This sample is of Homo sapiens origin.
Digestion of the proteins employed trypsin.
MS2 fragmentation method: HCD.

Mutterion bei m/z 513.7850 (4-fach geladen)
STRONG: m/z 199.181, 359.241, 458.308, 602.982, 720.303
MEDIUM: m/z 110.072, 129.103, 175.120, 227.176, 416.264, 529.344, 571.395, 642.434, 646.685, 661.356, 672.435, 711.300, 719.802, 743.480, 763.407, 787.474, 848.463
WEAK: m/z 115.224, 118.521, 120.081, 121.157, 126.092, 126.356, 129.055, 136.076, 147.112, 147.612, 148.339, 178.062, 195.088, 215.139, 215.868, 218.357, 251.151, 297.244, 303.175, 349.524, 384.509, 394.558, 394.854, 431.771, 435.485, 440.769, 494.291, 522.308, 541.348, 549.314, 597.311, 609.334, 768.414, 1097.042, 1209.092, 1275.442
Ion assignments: 175.120 is y1 +R, 359.241 is y3 +AL, 458.308 is y4 +V, 571.395 is y5 +L, 672.435 is y6 +T, 787.474 is y7 +D, 522.308 is y9++ +KQ, 763.407 is y13++, 129.103 is a1, 110.072 is Imm-H
Best hit: (carb)-LLEKDTHEKQDTLVALR
Assignment confidence: 0.98
Modified residues: carbamylation on the N-terminus
Formula: C88H150N26O30
Share of listed intensity explained: 35%
Bond coverage: 8 of 16